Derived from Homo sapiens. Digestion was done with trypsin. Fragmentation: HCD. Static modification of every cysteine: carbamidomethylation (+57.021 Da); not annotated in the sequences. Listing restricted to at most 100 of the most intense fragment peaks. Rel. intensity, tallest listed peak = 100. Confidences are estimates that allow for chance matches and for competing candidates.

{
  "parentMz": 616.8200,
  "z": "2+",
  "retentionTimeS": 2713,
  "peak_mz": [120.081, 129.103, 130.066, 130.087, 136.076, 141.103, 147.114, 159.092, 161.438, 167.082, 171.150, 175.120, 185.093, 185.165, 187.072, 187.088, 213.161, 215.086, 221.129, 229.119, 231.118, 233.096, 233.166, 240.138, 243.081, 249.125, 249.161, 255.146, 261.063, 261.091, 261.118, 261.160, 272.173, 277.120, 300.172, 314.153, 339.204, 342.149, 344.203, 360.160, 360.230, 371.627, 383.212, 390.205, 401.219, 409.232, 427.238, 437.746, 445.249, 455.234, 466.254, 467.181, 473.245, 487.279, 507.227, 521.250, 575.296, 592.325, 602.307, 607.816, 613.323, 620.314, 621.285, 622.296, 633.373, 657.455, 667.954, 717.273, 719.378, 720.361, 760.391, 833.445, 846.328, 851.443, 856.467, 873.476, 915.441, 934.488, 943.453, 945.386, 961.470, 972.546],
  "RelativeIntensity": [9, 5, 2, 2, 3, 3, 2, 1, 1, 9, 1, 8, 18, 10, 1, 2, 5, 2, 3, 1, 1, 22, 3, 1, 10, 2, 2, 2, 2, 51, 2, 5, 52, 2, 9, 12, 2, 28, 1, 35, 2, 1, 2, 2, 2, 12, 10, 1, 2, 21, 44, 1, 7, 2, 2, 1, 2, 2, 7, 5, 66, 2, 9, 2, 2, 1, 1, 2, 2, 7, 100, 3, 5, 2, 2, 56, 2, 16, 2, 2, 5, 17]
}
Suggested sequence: EMVIFFGHPR
Probability correct: 99%
Lower-ranked matches: nothing close
Mods: none
Calculated monoisotopic mass: 1231.6172 Da
Explained intensity: 77%
Measured neutral mass: 1231.625 Da
Fragment ions:
- 120.081: immonium F
- 175.120: y1
- 185.165: VI-CO internal
- 213.161: VI internal
- 231.118: MV internal
- 233.096: a2
- 233.166: IF-CO internal
- 243.081: b2-H2O
- 255.146: y2-NH3
- 261.091: b2
- 261.160: IF internal
- 272.173: y2
- 342.149: b3-H2O
- 344.203: MVI internal
- 360.160: b3
- 360.230: VIF internal
- 409.232: y3
- 445.249: a4
- 455.234: b4-H2O
- 466.254: y4
- 473.245: b4
- 602.307: b5-H2O
- 607.816: precursor-H2O++
- 613.323: y5
- 620.314: b5
- 760.391: y6
- 873.476: y7
- 943.453: b8-H2O
- 961.470: b8
- 972.546: y8